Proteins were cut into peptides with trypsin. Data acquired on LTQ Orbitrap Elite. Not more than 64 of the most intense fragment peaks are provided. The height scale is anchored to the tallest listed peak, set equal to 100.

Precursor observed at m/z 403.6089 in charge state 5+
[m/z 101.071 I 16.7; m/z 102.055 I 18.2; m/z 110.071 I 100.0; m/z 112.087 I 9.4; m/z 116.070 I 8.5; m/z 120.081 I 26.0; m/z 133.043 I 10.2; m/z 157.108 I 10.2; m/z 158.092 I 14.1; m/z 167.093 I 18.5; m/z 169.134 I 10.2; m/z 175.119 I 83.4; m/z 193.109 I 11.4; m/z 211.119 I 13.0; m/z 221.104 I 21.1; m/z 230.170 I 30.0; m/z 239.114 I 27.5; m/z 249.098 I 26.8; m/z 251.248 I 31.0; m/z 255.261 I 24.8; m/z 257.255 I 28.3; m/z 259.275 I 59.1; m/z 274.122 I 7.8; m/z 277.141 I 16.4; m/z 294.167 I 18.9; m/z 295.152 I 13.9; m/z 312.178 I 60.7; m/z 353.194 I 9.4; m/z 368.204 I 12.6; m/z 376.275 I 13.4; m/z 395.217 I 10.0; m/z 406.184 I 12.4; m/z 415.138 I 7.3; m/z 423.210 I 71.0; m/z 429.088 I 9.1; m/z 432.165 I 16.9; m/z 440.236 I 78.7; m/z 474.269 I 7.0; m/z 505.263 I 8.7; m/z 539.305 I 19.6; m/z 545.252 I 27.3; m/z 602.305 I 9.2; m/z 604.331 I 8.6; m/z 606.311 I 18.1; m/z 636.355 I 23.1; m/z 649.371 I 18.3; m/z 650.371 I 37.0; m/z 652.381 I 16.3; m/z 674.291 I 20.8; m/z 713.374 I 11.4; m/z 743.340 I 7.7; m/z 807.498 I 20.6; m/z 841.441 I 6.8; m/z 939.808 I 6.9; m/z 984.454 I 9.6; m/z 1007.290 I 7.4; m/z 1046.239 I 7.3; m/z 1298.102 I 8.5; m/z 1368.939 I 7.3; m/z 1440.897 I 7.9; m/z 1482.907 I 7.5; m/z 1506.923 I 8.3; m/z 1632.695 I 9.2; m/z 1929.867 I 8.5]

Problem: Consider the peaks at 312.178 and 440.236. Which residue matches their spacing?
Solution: A difference of 128.058 is observed; it matches glutamine (Q), residue mass 128.059.

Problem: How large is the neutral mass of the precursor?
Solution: (m/z − 1.00728) × 5 = 2013.008 Da.

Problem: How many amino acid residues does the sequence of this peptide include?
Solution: 16 residues long.

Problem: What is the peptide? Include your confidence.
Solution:
1) THRPNVELC(+57.02)RDPVQHR | 99%

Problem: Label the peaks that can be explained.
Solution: 175.119 y1 +R, 312.178 y2 +H, 440.236 y3 +Q, 539.305 y4 +V, 636.355 y5 +P, 239.114 b2 +TH, 395.217 b3 +R, 606.311 b5 +PN, 353.194 b6 2+ +V, 157.108 y1-H2O, 158.092 y1-NH3, 294.167 y2-H2O, 295.152 y2-NH3, 423.210 y3-NH3, 221.104 b2-H2O, 211.119 a2, 274.122 LC(+57.02) internal, 368.204 RPN internal, 432.165 C(+57.02)RD internal, 505.263 HRPN internal, 545.252 LC(+57.02)RD internal, 101.071 imm. Q, 102.055 imm. E, 110.071 imm. H, 112.087 imm. R-NH3, 133.043 imm. C(cam)

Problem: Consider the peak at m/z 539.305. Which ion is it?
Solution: That's y4 at m/z 539.305, in other words the last 4 residues (VQHR), charge 1+.

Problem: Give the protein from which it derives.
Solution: Tektin (MGAL_10B026084, A0A8B6GHQ1), residues 456 to 471.